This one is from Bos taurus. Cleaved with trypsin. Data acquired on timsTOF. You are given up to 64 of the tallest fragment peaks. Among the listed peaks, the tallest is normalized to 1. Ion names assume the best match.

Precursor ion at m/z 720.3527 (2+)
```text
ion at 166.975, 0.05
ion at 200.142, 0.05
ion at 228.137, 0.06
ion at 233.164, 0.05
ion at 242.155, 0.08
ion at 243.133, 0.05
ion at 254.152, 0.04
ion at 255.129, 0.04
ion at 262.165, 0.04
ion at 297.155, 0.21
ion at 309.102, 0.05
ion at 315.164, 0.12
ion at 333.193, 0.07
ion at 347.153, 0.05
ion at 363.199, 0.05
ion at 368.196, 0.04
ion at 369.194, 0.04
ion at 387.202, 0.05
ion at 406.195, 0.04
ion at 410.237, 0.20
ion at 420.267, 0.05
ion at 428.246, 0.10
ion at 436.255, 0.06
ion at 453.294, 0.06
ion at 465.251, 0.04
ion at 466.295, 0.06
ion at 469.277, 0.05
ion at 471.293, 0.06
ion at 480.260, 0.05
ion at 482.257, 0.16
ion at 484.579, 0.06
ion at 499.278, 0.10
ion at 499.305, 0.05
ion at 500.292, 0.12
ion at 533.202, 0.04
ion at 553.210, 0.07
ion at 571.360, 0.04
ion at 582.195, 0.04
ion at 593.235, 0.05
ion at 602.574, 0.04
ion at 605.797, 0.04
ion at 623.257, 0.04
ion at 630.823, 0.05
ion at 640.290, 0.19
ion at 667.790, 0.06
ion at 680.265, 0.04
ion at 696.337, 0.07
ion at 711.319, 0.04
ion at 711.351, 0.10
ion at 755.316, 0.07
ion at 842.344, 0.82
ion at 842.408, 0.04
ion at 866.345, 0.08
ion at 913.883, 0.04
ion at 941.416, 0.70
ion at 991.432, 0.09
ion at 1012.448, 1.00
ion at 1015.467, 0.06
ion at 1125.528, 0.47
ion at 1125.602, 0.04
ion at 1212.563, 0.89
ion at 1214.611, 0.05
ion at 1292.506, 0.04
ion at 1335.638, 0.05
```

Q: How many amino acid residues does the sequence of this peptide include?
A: Residue count: 12.

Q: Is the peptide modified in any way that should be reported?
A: Yes. Reportable: carbamidomethylation on C9.

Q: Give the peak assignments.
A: 200.142: a2, 228.137: b2, 297.155: b3-H2O, 315.164: b3, 333.193: y2, 410.237: b4-H2O, 428.246: b4, 480.260: y3, 482.257: b5-NH3, 499.278: b5, 623.257: y4-NH3, 640.290: y4, 711.351: parent-H2O++, 755.316: y5, 842.344: y6, 941.416: y7, 1012.448: y8, 1125.528: y9, 1212.563: y10

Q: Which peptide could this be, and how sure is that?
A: NLSLAVSDC[Carbamidomethyl]FWK (0.99)

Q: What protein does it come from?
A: Dynamin-like GTPase OPA1, mitochondrial (OPA1, A0A3Q1LJL3), residues 614 to 625.

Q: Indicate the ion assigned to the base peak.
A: You are looking at y8 at m/z 1012.448, which corresponds to the last 8 residues (AVSDCFWK), charge 1+.

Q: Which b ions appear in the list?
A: b2, b3, b4 and b5.

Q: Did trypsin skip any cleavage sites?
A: The peptide contains none.